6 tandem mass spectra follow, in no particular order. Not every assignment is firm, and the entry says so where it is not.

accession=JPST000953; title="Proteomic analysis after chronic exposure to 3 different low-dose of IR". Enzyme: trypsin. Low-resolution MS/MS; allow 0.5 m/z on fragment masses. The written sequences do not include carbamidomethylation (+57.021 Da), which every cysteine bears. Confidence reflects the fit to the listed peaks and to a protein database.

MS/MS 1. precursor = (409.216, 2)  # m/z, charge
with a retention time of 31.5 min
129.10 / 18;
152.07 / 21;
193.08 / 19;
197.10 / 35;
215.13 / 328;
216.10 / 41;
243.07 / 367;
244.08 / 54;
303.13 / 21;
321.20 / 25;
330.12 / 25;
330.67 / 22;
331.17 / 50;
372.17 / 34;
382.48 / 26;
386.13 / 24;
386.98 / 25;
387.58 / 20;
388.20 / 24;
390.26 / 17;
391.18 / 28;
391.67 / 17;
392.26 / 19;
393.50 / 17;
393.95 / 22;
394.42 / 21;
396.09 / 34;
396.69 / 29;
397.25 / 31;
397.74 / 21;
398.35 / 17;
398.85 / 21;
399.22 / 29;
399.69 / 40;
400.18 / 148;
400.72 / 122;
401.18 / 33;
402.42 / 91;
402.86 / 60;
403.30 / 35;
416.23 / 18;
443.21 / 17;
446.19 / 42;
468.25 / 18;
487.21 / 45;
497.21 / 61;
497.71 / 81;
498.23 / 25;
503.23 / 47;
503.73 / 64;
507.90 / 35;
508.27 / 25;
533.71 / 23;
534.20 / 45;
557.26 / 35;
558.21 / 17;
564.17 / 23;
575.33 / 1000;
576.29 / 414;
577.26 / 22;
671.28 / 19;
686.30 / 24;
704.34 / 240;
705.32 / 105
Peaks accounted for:
331.17 → y3
575.33 → y5
704.34 → y6
243.07 → b2
487.21 → b4
671.28 → b6
557.26 → y5-H2O
686.30 → y6-H2O
215.13 → a2
330.12 → a3
400.18 → parent-H2O++
576.29 → y5 M+1
705.32 → y6 M+1
Peptide: IEDELAK
Probability: 55%

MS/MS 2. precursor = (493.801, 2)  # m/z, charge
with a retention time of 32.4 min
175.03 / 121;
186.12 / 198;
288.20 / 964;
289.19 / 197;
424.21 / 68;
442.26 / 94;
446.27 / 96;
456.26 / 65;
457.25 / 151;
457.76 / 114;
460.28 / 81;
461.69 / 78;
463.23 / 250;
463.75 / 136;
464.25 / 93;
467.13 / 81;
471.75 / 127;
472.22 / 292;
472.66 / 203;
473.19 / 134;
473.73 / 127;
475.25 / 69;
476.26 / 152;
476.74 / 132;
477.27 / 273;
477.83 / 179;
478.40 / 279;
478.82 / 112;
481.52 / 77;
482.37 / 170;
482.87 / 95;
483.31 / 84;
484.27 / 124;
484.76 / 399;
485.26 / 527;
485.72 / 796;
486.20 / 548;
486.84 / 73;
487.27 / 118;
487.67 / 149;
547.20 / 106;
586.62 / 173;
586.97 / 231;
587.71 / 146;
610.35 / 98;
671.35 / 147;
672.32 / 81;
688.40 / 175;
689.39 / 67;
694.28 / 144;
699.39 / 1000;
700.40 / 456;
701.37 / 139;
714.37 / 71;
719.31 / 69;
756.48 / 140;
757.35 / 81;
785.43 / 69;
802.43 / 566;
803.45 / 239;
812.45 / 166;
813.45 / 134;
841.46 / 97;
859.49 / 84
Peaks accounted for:
472.22 → y4
175.03 → b2 or y1
288.20 → y2 or b3
699.39 → y6 or b7
812.45 → y7 or b8
485.26 → parent-H2O++
485.72 → parent-NH3++
Peptide: SSLINAILR
Probability: 95%
Calculated mass: 985.5920 Da
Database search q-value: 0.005
Order not fixed by the main ion series: S1-N5, A6-R9

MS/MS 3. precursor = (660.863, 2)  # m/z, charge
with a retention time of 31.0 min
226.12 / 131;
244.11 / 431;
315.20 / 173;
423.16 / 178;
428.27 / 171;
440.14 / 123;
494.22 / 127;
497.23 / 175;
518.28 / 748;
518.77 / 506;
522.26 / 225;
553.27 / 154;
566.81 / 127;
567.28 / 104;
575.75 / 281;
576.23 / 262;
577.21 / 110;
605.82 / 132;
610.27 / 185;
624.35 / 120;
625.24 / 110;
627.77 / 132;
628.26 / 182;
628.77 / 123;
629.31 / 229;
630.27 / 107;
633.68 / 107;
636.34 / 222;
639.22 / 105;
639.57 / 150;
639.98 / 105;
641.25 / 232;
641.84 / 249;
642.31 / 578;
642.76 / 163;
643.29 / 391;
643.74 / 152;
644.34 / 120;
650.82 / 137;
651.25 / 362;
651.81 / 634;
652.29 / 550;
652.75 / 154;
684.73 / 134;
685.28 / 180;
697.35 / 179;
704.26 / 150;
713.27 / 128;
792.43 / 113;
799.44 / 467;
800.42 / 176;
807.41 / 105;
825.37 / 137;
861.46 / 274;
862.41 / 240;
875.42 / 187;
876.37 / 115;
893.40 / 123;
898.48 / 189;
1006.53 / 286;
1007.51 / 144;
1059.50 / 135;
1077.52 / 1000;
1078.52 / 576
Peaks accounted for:
244.11 → y2
315.20 → y3
428.27 → y4
685.28 → y6
799.44 → y7
898.48 → y8
518.28 → y9++
575.75 → y10++
423.16 → b4
522.26 → b5
636.34 → b6
893.40 → b8
1006.53 → b9
1077.52 → b10
226.12 → y2-H2O
875.42 → b8-H2O
1059.50 → b10-H2O
494.22 → a5
651.81 → parent-H2O++
800.42 → y7 M+1
1007.51 → b9 M+1
1078.52 → b10 M+1
Peptide: AVDHVNKEIAPK
Probability: 99%
Calculated mass: 1319.7197 Da
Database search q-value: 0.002
Order not fixed by the main ion series: A1-V2, K7-E8, P11-K12

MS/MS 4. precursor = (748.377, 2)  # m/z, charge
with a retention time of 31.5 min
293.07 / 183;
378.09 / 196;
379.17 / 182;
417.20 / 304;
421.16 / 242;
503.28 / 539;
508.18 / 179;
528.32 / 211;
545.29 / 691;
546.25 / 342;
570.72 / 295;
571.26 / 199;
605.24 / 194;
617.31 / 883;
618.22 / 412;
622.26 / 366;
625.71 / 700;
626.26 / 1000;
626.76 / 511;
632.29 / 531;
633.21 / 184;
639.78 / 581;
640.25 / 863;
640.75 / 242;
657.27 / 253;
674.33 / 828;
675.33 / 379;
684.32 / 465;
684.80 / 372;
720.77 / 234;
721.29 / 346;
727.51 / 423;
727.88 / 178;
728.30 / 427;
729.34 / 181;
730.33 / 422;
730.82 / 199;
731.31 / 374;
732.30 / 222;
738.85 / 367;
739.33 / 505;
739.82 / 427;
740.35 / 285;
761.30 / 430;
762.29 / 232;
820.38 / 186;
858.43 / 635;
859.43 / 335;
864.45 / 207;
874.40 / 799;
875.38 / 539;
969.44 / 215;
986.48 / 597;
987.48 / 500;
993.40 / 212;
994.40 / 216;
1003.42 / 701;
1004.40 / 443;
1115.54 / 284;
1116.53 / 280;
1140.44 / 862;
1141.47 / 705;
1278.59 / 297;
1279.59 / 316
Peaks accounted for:
503.28 → y4
632.29 → y5
761.30 → y6
874.40 → y7
1003.42 → y8
1140.44 → y9
570.72 → y9++
684.32 → y11++
622.26 → b5
864.45 → b7
993.40 → b8
605.24 → b5-NH3
739.33 → parent-H2O++
633.21 → y5 M+1
762.29 → y6 M+1
875.38 → y7 M+1
1004.40 → y8 M+1
1141.47 → y9 M+1
Peptide: KVQHELEEAQER
Probability: 99%
Calculated mass: 1494.7427 Da
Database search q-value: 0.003
Order not fixed by the main ion series: V2-Q3, A9-R12

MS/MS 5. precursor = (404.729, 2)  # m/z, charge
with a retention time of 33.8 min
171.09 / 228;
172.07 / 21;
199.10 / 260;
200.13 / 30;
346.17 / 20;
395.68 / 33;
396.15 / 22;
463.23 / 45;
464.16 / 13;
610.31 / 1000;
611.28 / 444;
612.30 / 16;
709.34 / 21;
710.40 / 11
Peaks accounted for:
463.23 → y4
610.31 → y5
709.34 → y6
199.10 → b2
346.17 → b3
171.09 → a2
395.68 → parent-H2O++
464.16 → y4 M+1
611.28 → y5 M+1
710.40 → y6 M+1
Peptide: VVFSQTK
Probability: 80%

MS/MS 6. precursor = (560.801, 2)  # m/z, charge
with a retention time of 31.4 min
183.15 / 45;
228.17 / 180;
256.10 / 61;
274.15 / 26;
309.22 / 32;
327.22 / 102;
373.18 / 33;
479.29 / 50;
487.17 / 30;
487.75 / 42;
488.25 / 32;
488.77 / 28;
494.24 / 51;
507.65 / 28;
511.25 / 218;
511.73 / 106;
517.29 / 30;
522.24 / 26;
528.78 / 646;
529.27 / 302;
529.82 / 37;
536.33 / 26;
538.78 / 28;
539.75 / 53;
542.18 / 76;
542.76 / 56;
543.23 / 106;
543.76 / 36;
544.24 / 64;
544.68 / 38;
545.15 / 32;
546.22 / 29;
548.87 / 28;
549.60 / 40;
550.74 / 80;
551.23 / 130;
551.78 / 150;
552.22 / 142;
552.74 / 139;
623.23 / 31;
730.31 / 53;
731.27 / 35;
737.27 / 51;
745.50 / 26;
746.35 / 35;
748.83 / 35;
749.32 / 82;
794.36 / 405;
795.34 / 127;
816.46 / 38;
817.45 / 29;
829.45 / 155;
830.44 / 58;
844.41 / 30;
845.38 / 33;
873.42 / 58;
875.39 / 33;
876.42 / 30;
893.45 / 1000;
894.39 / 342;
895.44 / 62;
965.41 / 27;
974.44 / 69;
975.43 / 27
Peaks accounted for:
494.24 → y4
623.23 → y5
737.27 → y6
794.36 → y7
893.45 → y8
511.25 → y9++
228.17 → b2
327.22 → b3
873.42 → b8
974.44 → b9
875.39 → y8-H2O
309.22 → b3-H2O
746.35 → a7
551.78 → parent-H2O++
795.34 → y7 M+1
894.39 → y8 M+1
975.43 → b9 M+1
Peptide: VKVGNEM[+15.9949]VTK
Probability: 99%
Calculated mass: 1119.5958 Da
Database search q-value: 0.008
Order not fixed by the main ion series: M7-V8